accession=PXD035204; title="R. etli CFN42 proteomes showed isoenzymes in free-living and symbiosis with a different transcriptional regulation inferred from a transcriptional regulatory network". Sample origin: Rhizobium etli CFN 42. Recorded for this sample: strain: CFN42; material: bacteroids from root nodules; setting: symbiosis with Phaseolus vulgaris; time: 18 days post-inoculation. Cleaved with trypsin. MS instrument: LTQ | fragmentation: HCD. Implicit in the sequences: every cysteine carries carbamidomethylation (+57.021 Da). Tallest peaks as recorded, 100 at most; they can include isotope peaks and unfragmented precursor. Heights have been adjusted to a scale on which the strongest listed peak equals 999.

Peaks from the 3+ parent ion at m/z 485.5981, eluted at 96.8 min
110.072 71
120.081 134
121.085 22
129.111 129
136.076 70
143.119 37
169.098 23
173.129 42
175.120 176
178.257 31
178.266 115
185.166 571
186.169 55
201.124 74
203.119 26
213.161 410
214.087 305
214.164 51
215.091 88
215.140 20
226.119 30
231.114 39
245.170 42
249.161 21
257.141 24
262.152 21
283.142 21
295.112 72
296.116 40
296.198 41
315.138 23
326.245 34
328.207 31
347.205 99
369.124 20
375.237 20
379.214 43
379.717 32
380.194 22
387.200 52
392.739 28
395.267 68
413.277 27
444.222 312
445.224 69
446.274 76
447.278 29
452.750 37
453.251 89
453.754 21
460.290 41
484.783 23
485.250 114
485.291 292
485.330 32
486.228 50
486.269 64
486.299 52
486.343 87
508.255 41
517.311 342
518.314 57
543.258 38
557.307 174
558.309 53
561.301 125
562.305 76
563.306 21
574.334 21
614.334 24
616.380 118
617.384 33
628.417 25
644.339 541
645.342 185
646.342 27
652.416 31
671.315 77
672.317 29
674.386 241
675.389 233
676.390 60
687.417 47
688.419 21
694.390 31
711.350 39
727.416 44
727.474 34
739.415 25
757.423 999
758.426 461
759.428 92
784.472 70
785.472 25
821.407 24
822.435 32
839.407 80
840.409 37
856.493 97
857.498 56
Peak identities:
175.120,y1+
347.205,y3+
460.290,y4+
517.311,y5+
616.380,y6+
687.417,y7+
784.472,y8+
392.739,y8++
226.119,b3+
283.142,b4+
380.194,b5+
508.255,b6+
671.315,b7+
839.407,b9+
136.076,immonium Y
518.314,y5+ M+1
617.384,y6+ M+1
672.317,b7+ M+1
688.419,y7+ M+1
785.472,y8+ M+1
840.409,b9+ M+1
Putative IDs:
* AGPGPQYPAVGLATR, probability 0.99
Modifications: none; Precursor mass error: +3.2 ppm; Bonds covered: 11 of 14; Order taken from the database: A1-P3, A13-T14
Likely also present: IVISLGPDR (2+, m/z 485.29): b2+ 213.161, b3+ 326.245, y3+ 387.200, b4+ 413.277, y4+ 444.222, y5+ 557.307, y6+ 644.339, y7+ 757.423, y8+ 856.493